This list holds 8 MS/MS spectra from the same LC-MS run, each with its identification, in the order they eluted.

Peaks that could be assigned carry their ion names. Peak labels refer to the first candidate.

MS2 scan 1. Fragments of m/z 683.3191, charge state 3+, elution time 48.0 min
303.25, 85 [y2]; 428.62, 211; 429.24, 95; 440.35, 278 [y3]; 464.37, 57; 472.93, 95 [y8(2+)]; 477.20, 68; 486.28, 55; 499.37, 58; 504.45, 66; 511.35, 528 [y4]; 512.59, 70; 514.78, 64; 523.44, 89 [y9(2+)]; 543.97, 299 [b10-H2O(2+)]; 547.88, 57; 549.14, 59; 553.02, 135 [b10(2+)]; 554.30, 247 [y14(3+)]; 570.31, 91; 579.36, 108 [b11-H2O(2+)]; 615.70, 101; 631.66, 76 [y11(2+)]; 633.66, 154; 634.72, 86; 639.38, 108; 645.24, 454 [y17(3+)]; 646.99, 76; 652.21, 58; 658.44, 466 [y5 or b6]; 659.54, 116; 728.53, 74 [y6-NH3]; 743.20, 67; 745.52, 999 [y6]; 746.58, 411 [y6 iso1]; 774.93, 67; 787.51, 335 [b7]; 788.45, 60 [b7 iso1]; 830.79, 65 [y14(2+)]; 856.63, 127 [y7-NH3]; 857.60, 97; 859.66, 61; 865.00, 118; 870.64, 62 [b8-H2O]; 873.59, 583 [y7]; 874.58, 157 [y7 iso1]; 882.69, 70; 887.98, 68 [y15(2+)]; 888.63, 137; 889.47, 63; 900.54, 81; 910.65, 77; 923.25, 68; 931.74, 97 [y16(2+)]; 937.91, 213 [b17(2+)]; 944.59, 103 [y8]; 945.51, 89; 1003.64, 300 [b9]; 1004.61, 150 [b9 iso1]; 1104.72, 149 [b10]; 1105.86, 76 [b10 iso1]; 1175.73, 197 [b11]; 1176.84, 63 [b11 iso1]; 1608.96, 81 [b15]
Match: DASDRLETDTAQSFAHQR
Confidence: 99%
Molecular formula: C83H130N28O33 | Calculated monoisotopic mass: 2046.9355 Da

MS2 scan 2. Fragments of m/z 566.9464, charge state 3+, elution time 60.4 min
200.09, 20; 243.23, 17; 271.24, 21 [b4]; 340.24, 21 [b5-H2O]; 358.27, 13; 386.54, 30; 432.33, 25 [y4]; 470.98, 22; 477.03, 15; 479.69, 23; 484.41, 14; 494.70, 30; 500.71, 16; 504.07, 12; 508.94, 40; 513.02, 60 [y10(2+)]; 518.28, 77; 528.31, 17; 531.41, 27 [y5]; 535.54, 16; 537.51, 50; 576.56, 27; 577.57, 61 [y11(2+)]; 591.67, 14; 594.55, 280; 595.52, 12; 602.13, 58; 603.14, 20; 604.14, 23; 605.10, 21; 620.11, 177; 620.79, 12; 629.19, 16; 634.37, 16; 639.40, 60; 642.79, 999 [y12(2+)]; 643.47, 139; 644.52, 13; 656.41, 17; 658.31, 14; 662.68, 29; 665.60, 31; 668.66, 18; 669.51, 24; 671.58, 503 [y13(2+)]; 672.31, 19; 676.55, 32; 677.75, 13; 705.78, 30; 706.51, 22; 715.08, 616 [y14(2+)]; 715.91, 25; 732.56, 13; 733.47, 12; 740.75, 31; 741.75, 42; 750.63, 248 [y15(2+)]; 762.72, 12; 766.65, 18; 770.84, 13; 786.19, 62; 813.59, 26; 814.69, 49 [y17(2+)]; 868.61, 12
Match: AGAASGMEGVEHAVSVAR
Confidence: 99%
Molecular formula: C69H115N23O25S | Calculated monoisotopic mass: 1697.8155 Da

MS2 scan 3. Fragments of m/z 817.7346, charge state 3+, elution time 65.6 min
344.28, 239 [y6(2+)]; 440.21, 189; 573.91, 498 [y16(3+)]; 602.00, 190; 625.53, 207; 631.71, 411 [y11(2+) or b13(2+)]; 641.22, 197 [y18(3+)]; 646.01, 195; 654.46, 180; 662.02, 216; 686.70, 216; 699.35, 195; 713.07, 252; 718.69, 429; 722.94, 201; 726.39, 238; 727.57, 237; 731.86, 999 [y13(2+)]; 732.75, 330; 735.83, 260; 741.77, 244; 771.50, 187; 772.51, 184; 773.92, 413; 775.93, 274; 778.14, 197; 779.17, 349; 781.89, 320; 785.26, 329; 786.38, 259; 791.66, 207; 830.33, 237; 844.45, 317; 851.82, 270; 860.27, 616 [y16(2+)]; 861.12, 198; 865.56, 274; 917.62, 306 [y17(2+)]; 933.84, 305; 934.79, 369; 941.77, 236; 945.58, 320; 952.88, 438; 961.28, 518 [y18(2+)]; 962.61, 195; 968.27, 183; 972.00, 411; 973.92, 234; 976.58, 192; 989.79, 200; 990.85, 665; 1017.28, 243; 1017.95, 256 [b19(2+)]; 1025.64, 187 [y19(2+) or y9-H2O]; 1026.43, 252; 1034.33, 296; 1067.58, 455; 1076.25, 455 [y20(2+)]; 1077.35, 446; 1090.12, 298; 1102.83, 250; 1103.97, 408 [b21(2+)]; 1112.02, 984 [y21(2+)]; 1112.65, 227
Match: TQATESDAADAEAFRAELRATAR
Confidence: 99%
Molecular formula: C100H163N33O39 | Calculated monoisotopic mass: 2450.1786 Da

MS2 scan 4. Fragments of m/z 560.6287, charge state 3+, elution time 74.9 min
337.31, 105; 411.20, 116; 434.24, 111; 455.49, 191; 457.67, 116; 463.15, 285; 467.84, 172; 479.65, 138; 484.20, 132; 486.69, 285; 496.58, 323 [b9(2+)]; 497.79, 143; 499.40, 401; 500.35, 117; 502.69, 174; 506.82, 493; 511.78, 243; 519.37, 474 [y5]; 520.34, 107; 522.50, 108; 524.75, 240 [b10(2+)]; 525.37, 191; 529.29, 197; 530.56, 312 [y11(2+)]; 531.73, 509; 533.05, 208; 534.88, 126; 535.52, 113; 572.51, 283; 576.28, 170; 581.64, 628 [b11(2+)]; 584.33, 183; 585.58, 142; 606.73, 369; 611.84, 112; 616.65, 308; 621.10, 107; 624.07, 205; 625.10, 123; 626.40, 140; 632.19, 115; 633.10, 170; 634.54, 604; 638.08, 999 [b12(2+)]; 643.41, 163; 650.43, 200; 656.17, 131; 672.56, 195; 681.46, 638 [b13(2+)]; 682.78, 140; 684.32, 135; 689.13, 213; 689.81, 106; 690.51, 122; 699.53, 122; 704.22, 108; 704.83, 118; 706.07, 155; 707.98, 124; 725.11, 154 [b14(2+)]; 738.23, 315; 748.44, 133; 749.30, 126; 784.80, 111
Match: ARYETEGLAGIISSGR
Confidence: 98%
Molecular formula: C71H118N22O25 | Calculated monoisotopic mass: 1678.8638 Da

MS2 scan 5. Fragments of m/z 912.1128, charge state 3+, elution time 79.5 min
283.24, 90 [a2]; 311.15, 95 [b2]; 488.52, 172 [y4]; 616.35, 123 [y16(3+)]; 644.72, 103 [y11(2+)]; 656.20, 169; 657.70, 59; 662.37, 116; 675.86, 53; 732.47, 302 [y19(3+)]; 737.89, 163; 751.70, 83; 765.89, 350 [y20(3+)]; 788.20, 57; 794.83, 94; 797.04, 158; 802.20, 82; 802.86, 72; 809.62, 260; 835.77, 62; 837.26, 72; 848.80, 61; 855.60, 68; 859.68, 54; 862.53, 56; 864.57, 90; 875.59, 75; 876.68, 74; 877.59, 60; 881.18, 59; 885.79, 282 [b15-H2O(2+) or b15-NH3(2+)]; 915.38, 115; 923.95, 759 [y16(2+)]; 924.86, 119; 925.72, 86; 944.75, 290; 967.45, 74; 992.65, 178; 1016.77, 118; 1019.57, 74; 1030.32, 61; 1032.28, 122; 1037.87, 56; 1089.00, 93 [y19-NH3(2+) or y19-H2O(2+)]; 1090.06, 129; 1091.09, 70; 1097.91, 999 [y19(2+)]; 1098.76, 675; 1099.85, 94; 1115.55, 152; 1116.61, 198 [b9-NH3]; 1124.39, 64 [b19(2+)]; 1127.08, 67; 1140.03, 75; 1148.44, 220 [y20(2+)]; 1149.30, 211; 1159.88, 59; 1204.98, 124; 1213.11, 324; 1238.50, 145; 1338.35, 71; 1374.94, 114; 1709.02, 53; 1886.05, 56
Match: FYETPNHPFQGERIAQESDLLSR
Confidence: 90%
Molecular formula: C121H180N34O39 | Calculated monoisotopic mass: 2733.3147 Da

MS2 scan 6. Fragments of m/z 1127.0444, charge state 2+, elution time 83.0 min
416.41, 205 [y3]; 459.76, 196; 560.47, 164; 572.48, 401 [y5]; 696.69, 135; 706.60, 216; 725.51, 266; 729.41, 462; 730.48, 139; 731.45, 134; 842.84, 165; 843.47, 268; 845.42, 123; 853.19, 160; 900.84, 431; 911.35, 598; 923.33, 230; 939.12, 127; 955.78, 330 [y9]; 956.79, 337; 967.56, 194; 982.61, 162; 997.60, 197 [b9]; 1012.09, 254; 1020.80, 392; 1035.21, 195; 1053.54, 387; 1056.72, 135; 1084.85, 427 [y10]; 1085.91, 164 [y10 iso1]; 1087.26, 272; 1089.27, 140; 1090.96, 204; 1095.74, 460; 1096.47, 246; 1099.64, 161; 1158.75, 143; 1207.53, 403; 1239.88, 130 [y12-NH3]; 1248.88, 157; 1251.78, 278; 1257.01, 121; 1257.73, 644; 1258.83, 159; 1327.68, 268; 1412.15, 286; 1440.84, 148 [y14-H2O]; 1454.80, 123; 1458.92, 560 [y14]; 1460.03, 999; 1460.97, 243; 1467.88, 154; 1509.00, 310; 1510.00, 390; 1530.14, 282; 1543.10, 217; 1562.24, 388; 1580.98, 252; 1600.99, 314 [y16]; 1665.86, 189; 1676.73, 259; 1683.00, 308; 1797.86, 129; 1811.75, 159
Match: TLYM(ox)QAASDGDELNGVGVIQR
Confidence: 90%
Molecular formula: C94H153N27O35S | Calculated monoisotopic mass: 2252.0743 Da

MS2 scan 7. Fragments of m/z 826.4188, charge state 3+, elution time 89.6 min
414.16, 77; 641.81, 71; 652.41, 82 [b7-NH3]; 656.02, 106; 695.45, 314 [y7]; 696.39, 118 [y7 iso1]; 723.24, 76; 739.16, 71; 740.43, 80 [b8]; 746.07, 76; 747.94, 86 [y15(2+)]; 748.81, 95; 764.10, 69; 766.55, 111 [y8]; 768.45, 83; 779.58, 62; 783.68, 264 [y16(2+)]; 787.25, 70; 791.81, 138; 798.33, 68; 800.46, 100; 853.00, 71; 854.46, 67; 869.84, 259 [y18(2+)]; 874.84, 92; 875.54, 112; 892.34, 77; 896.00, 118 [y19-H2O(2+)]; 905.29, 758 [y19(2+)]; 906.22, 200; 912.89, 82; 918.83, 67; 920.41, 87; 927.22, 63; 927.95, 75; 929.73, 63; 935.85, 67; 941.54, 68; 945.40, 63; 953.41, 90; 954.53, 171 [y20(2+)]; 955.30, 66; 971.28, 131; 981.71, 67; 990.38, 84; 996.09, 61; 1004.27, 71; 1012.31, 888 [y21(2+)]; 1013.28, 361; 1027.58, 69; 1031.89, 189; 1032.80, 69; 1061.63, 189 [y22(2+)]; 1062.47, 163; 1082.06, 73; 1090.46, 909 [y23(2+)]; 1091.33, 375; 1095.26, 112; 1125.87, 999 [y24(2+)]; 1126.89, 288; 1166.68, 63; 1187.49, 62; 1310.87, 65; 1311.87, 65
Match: NLAGVDVATAANVSAEDLAPGTHAGR
Confidence: 90%
Molecular formula: C103H169N33O38 | Calculated monoisotopic mass: 2476.2306 Da

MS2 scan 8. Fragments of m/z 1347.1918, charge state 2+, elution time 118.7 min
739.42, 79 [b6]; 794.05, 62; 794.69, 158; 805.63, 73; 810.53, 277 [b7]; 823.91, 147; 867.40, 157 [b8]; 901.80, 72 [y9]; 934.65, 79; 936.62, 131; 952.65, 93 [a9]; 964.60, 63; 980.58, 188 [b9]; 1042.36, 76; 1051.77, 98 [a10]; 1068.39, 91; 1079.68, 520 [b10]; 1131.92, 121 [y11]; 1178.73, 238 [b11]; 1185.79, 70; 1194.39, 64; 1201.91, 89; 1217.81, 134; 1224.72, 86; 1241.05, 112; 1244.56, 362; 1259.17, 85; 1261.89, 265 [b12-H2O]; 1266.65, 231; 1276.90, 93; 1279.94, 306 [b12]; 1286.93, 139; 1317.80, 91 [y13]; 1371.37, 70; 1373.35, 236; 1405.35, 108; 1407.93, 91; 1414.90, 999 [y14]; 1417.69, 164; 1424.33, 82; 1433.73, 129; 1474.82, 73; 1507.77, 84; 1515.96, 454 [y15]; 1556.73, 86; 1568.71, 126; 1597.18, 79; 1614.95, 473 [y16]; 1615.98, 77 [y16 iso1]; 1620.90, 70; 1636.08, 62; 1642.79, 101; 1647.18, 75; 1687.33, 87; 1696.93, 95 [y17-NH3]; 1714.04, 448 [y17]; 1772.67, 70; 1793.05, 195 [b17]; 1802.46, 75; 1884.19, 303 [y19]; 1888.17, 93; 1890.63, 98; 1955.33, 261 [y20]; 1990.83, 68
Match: MLEHDIAGLVVTPADDDGEVLGVVTK
Confidence: 90%
Molecular formula: C117H193N29O41S | Calculated monoisotopic mass: 2692.3629 Da

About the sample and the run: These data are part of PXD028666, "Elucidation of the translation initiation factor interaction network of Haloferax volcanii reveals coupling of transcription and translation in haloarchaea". Biological source: Haloferax volcanii. Conditions of this sample: material: cytoplasmic extract, nickel affinity eluate; extract: His6-tag co-affinity isolation, tryptic digest. Digestion protease: trypsin. Measured on LTQ Orbitrap Velos (CID). Fragment tolerance: 0.5 m/z.